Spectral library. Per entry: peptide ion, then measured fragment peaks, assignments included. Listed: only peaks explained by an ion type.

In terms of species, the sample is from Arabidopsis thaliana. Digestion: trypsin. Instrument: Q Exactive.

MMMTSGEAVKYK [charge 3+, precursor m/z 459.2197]
102.056 -- 0.14 "immonium E"; 104.054 -- 1.00 "immonium M";
129.103 -- 0.81 "y1-H2O"; 130.087 -- 0.12 "y1-NH3";
136.076 -- 0.15 "immonium Y"; 147.113 -- 0.20 "y1";
235.094 -- 0.75 "a2"; 263.089 -- 0.26 "b2";
292.166 -- 0.07 "y2-H2O"; 310.177 -- 0.21 "y2";
345.143 -- 0.05 "internal SGEA"; 432.239 -- 0.06 "y8-H2O^2";
438.273 -- 0.20 "y3"; 441.242 -- 0.14 "y8^2";
482.759 -- 0.05 "y9-H2O^2"; 491.765 -- 0.21 "y9^2";
537.343 -- 0.08 "y4"; 548.277 -- 0.08 "y10-H2O^2";
557.286 -- 0.11 "y10^2"; 608.379 -- 0.17 "y5";
737.422 -- 0.05 "y6"; 794.443 -- 0.24 "y7";
863.462 -- 0.04 "y8-H2O"; 881.474 -- 0.47 "y8";
982.521 -- 0.32 "y9"; 1113.572 -- 0.06 "y10"
Est. probability: 99%